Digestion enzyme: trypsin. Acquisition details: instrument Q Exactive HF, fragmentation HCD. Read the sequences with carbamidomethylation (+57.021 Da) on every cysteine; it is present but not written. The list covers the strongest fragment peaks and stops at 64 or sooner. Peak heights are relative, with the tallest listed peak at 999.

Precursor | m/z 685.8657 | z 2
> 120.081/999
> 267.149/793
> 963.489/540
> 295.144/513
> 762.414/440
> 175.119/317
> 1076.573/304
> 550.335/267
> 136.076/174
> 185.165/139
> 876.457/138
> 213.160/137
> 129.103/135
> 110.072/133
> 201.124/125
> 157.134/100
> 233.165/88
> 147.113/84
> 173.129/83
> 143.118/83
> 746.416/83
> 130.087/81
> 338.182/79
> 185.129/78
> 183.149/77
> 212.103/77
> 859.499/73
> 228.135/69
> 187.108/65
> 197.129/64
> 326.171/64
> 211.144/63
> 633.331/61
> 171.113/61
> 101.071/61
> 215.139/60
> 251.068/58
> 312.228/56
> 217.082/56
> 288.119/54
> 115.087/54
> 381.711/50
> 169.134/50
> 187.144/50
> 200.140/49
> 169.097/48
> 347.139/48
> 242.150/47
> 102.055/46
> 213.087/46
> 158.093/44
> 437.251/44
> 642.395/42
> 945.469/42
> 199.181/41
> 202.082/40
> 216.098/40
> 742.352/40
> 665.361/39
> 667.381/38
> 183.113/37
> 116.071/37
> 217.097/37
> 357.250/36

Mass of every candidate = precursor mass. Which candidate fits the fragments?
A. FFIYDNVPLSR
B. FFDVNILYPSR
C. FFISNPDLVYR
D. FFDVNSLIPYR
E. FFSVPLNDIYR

C (FFISNPDLVYR). Matched b and y ions stand at 4 for A, 3 for B, 11 for C, 4 for D and 4 for E.

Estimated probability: 0.99
Assigned peaks:
ion	m/z
y1 +R	175.119
y2 +Y	338.182
y3 +V	437.251
y4 +L	550.335
y5 +D	665.361
y6 +P	762.414
y6++	381.711
y7 +N	876.457
y8 +S	963.489
y9 +I	1076.573
b2 +FF	295.144
y1-NH3	158.093
a2	267.149
int. IS-CO	173.129
int. IS-H2O	183.113
int. LV-CO	185.165
int. IS	201.124
int. SN	202.082
int. NP	212.103
int. PD	213.087
int. LV	213.160
int. PDL	326.171
immonium F	120.081
immonium Y	136.076